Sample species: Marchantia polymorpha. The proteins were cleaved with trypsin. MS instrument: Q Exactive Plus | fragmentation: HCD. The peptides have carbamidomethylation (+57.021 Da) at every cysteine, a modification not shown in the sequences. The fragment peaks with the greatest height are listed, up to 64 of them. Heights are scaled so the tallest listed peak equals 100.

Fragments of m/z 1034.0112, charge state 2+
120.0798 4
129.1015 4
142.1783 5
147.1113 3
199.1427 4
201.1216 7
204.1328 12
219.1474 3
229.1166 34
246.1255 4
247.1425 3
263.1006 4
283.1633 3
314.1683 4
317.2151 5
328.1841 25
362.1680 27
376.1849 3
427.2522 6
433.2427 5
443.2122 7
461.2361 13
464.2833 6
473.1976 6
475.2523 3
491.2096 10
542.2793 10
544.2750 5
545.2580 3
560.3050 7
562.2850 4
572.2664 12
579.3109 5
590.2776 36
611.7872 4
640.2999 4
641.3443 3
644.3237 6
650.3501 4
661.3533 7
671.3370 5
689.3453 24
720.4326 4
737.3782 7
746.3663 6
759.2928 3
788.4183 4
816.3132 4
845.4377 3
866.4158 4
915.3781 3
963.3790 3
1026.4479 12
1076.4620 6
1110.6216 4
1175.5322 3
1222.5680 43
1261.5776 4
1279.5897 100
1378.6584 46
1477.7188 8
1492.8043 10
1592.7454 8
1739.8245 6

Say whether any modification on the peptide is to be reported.
None.

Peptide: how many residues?
19 residues in total.

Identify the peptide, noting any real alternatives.
1) VEVFDVVGPVCESADFLGK [99%]

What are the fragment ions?
120.0798: Imm-F
129.1015: y1-H2O
147.1113: y1
199.1427: int. VV
201.1216: a2
204.1328: y2
219.1474: int. VF-CO
229.1166: b2
247.1425: int. VF
263.1006: int. FD
314.1683: int. DVV
317.2151: y3
328.1841: b3
362.1680: int. VFD
376.1849: int. EVF
461.2361: int. VFDV
464.2833: y4
475.2523: b4
491.2096: int. EVFD
562.2850: y5-NH3
572.2664: b5-H2O
579.3109: y5
590.2776: b5
611.7872: y11^2
640.2999: y12^2
650.3501: y6
661.3533: a6
671.3370: b6-H2O
689.3453: b6
737.3782: y7
788.4183: b7
845.4377: b8
866.4158: y8
1026.4479: y9
1222.5680: y11
1261.5776: y12-H2O
1279.5897: y12
1378.6584: y13
1477.7188: y14
1592.7454: y15
1739.8245: y16

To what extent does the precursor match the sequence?
Calculated m/z 1034.0088 implies an error of +2.3 ppm.

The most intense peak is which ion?
m/z 1279.5897: y12, the last 12 residues (GPVCESADFLGK), charge 1+.